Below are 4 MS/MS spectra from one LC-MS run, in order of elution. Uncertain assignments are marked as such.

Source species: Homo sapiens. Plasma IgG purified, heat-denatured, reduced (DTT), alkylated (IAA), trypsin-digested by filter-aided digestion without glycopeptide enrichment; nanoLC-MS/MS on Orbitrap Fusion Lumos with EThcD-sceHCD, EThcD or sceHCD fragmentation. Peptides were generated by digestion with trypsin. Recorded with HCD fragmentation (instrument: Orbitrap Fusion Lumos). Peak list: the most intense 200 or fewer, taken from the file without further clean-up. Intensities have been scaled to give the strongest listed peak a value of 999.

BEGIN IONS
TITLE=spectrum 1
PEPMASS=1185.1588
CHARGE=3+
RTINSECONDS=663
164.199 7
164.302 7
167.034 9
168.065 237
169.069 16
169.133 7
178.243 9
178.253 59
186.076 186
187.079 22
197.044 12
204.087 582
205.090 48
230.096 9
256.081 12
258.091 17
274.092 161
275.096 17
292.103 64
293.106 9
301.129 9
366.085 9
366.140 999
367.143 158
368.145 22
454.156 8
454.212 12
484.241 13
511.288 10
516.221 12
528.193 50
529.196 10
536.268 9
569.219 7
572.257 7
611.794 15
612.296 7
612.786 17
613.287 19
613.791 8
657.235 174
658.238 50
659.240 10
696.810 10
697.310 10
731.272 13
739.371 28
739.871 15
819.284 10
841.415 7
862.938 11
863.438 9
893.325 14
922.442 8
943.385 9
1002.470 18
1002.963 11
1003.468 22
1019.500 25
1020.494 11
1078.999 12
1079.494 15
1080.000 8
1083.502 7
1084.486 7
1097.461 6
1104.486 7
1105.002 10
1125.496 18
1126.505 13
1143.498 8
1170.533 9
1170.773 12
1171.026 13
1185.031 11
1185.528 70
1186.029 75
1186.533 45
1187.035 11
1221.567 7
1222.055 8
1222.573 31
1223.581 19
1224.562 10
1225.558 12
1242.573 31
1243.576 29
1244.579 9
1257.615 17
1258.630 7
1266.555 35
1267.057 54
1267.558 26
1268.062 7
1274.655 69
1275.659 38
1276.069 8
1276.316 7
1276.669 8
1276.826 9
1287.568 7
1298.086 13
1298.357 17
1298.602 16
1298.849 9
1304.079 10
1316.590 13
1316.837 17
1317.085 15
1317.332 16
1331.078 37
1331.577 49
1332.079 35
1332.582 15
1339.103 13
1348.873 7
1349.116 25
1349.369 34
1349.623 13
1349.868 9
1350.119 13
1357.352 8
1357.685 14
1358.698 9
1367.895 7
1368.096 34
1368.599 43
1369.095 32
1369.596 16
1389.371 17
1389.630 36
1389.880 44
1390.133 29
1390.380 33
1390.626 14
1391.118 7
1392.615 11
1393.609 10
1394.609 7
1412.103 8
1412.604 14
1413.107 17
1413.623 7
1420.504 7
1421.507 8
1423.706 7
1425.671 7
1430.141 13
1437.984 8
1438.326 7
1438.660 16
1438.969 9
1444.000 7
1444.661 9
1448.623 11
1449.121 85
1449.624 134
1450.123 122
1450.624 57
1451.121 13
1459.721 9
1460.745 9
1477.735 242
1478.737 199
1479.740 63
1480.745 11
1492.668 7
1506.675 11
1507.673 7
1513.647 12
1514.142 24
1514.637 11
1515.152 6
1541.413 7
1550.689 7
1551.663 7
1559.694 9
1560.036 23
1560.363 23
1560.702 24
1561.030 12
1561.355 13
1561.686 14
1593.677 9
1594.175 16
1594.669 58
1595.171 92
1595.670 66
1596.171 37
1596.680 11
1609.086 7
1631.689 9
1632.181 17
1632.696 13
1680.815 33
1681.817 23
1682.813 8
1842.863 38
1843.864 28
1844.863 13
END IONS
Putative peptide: none found
Precursor neutral mass: 3552.455 Da

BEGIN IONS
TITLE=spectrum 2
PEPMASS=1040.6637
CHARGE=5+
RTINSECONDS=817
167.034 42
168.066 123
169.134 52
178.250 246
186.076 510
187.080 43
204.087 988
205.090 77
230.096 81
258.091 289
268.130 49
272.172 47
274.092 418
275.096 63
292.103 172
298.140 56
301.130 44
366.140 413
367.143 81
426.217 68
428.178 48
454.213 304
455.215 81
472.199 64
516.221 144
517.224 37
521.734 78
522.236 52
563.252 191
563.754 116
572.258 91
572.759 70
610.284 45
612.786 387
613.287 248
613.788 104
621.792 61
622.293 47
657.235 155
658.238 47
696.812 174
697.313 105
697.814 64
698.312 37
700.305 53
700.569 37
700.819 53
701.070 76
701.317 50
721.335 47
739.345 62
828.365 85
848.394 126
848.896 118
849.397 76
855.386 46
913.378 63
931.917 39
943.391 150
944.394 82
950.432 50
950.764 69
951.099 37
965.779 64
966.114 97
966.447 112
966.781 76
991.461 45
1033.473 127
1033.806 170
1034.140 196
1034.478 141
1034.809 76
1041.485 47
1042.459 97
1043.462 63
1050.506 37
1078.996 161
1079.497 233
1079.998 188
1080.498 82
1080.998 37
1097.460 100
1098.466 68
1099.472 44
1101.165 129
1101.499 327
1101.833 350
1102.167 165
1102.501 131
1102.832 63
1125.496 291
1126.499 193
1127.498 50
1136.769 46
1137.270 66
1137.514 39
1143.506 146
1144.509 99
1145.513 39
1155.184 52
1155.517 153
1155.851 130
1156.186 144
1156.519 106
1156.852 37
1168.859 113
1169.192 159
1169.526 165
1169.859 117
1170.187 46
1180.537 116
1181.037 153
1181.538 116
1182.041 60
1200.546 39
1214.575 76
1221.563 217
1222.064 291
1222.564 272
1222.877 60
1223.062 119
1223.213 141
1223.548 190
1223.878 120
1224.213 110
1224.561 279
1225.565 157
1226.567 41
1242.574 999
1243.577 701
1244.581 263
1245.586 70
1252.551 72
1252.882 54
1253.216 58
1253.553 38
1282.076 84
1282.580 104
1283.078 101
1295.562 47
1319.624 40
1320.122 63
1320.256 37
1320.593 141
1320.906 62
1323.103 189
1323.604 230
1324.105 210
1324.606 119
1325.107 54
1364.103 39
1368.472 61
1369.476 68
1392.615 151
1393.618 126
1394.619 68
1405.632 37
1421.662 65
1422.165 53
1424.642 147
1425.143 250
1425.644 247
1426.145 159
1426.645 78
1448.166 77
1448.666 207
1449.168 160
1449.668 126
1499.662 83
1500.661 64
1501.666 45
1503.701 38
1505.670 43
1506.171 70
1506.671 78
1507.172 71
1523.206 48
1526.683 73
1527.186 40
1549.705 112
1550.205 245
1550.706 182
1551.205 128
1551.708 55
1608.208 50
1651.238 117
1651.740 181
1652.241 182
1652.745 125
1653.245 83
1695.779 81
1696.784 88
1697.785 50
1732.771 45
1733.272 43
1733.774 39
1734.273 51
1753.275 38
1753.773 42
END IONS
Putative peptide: no reliable match
Precursor neutral mass: 5198.282 Da

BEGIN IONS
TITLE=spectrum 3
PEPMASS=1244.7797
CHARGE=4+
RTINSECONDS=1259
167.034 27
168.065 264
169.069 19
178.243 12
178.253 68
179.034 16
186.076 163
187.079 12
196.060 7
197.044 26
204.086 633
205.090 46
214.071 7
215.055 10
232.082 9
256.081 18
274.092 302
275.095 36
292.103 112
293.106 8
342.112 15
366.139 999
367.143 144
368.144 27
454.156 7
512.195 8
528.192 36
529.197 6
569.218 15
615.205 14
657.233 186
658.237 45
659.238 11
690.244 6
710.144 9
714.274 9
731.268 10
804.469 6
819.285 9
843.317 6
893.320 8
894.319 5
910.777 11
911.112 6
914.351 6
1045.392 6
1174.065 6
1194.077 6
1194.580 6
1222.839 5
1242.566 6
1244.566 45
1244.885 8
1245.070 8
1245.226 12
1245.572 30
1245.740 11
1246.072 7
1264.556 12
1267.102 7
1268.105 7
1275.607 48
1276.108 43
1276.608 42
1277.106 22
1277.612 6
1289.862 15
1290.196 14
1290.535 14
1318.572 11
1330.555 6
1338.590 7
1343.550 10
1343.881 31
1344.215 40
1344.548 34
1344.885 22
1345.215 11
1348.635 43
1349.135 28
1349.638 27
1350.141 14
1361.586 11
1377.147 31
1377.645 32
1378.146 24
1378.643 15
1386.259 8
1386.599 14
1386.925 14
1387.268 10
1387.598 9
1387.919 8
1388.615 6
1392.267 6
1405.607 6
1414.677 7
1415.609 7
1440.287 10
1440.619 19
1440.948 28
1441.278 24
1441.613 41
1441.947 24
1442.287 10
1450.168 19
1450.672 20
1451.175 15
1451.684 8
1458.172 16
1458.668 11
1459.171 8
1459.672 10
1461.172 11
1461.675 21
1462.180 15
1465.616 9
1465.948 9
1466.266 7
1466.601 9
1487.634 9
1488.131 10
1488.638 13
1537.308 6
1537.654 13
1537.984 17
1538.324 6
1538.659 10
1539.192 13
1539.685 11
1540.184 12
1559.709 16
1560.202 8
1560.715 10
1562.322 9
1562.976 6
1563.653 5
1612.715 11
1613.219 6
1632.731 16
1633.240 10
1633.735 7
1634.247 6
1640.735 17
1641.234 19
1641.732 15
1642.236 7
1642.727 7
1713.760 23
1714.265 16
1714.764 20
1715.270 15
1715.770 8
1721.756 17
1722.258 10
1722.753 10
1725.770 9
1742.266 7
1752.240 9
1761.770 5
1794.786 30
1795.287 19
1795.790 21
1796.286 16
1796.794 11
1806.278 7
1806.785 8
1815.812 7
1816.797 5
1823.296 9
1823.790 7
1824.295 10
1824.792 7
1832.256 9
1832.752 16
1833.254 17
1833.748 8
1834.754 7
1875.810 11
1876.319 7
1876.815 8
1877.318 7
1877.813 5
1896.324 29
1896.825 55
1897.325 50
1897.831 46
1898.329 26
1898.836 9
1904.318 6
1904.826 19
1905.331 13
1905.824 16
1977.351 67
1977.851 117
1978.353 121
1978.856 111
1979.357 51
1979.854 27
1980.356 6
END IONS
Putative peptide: unassigned
Precursor neutral mass: 4975.090 Da

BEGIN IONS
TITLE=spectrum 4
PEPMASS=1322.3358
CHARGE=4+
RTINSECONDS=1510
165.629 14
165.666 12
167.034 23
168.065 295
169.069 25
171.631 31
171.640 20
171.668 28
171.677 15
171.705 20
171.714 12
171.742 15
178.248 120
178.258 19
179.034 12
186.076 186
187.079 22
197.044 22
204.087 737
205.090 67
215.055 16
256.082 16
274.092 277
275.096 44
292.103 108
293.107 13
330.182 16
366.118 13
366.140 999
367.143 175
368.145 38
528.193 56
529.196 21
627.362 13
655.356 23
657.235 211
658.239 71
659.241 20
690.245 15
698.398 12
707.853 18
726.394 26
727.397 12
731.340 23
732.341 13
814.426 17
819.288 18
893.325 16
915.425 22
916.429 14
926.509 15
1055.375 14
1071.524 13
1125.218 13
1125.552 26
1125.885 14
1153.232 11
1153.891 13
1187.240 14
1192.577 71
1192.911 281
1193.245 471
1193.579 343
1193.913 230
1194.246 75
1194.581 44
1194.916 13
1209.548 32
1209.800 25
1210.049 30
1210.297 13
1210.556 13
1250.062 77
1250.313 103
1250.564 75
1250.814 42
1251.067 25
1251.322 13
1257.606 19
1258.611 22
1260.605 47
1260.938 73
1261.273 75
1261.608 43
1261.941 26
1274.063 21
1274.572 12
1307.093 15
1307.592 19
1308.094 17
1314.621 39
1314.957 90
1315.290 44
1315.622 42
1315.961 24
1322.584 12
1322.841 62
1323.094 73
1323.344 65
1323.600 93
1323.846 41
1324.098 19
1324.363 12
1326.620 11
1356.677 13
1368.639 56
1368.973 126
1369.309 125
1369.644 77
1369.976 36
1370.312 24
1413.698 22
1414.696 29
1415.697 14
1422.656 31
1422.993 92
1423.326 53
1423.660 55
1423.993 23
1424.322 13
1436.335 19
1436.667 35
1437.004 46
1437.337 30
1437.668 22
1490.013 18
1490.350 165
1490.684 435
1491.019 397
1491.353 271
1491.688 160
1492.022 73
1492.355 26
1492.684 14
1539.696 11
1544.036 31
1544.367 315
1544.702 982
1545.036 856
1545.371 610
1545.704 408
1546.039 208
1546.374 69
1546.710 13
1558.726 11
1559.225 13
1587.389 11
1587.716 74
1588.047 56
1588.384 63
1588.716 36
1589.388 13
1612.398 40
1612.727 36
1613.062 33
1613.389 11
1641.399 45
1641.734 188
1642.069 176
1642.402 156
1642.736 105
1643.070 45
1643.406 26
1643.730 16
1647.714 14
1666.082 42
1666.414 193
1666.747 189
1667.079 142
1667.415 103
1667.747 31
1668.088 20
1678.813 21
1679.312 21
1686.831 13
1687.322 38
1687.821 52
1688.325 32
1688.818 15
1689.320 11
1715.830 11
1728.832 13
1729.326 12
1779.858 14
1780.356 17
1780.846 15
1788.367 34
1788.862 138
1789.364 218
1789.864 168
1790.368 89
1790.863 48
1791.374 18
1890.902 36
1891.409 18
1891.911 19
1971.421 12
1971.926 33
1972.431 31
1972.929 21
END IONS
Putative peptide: FSLLGHASISC[Carbamidomethyl]TVEN[Glycan:HexNAc4Hex5NeuAc1]ETIGVWRPSPPTC[Carbamidomethyl]EK (90%)
Error: +1.7 ppm | Backbone bonds with an ion: 9 of 29 | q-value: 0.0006 | Source protein: C4b-binding protein alpha chain (C4BPA, P04003) | Precursor neutral mass: 5285.314 Da
Fragment ions:
731.340: y6+
915.425: y8+
1071.524: y9+
1257.606: y10+
1356.677: y11+
1413.698: y12+
655.356: b6+
726.394: b7+
926.509: b9+
330.182: b3-H2O+
627.362: a6+
698.398: a7+
168.065: oxonium HexNAc-2H2O
186.076: oxonium HexNAc-H2O
204.087: oxonium HexNAc
274.092: oxonium NeuAc-H2O
292.103: oxonium NeuAc
366.140: oxonium HexHexNAc
528.193: oxonium Hex2HexNAc
657.235: oxonium HexHexNAcNeuAc
1192.577: Y1+++
1686.831: Y0++
1788.367: Y1++
169.069: oxonium HexNAc-2H2O M+1
187.079: oxonium HexNAc-H2O M+1
205.090: oxonium HexNAc M+1
275.096: oxonium NeuAc-H2O M+1
293.107: oxonium NeuAc M+1
367.143: oxonium HexHexNAc M+1
368.145: oxonium HexHexNAc M+2
529.196: oxonium Hex2HexNAc M+1
658.239: oxonium HexHexNAcNeuAc M+1
659.241: oxonium HexHexNAcNeuAc M+2
727.397: b7+ M+1
732.341: y6+ M+1
916.429: y8+ M+1
1192.911: Y1+++ M+1
1193.245: Y1+++ M+2
1193.579: Y1+++ M+3
1258.611: y10+ M+1
1414.696: y12+ M+1
1415.697: y12+ M+2
1687.322: Y0++ M+1
1687.821: Y0++ M+2
1688.325: Y0++ M+3
1788.862: Y1++ M+1
1789.364: Y1++ M+2
1789.864: Y1++ M+3